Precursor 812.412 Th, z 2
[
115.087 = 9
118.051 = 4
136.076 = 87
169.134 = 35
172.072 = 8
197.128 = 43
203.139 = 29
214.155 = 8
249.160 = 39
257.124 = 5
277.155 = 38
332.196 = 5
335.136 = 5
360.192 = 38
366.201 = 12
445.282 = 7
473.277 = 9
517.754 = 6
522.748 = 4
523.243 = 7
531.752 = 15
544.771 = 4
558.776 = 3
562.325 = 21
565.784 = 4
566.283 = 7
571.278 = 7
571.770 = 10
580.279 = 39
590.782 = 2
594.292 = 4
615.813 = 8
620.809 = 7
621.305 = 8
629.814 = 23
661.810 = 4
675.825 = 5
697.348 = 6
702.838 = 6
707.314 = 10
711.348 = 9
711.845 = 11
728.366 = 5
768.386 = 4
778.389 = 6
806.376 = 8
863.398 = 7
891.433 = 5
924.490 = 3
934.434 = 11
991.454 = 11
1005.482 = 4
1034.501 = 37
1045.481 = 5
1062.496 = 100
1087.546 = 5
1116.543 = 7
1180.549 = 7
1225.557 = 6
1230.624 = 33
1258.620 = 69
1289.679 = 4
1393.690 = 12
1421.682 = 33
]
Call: GNYSERVGAGAPVYLA
Confidence in the match: 99%
Modified residues: none
Formula: C72H110N20O23
Calculated monoisotopic mass: 1622.8053 Da
Backbone bonds with an ion: 11 of 15
Measured neutral mass: 1622.809 Da
Peptide ends: one end was not made by the enzyme
Assignments: y2 = 203.139, y3 = 366.201, y5 = 562.325, y13 = 1289.679, b2 = 172.072, b3 = 335.136, b6 = 707.314, b7 = 806.376, b8 = 863.398, b9 = 934.434, b10 = 991.454, b11 = 1062.496, b11^2 = 531.752, b12^2 = 580.279, b13 = 1258.620, b13^2 = 629.814, b14 = 1421.682, b14^2 = 711.348, b11-17 = 1045.481, b11-18^2 = 522.748, b11-17^2 = 523.243, b12-18^2 = 571.278, b12-17^2 = 571.770, b13-18^2 = 620.809, b13-17^2 = 621.305, b14-17^2 = 702.838, a7 = 778.389, a11 = 1034.501, a13 = 1230.624, a14 = 1393.690, int(PV-28) = 169.134, int(PV) = 197.128, int(YL-28) = 249.160, int(GAGA) = 257.124, int(YL) = 277.155, int(PVY) = 360.192, int(PVYL) = 473.277, Y immonium = 136.076, b14^2 13C = 711.845

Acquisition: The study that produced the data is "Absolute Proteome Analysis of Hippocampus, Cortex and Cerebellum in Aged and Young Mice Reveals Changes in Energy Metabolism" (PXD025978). The sample was prepared from Mus musculus. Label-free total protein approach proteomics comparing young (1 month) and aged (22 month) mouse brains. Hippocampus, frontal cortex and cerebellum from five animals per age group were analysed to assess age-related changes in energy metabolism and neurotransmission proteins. Sample conditions: strain: C57BL/10J; extract: SDS lysate, MED FASP LysC and trypsin digest. The sample was digested using trypsin. The peptide ions were fragmented by HCD; the mass spectrometer was Q Exactive HF.